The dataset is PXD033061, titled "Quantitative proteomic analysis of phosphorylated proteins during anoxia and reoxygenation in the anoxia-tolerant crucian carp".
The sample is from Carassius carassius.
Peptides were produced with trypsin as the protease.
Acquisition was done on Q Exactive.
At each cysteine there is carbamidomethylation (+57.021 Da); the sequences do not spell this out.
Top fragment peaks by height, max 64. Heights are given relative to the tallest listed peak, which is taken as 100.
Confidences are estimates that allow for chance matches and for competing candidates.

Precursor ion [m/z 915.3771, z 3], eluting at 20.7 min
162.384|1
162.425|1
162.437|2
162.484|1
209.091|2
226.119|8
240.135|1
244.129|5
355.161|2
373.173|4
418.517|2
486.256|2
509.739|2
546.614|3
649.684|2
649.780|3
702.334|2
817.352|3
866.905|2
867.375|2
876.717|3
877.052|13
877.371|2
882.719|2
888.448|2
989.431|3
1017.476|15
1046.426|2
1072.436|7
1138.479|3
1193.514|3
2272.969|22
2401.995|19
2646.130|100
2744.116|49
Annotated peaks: y8 1017.476; y11 2+ +EEK 702.334; y14 2+ +AEE 866.905; b2 +DK 244.129; b3 +E 373.173; b4 +I 486.256; b2-H2O 226.119; b3-H2O 355.161; precursor-H3PO4 3+ 882.719; precursor 2744.116
Sequences that fit:
* DKEIS[Phospho]DDEAEEEEKPEKEEEEK (confidence 90%)
PTMs: phosphorylation on S5 | Chemical formula: C108H171N26O55P | Monoisotopic mass: 2743.1121 Da | Matched intensity: 31% | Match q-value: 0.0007 | Precursor neutral mass: 2743.109 Da | Stretches of unproven order: D1-K2, S5-E8, A9-E11, E12-K14, P15-K22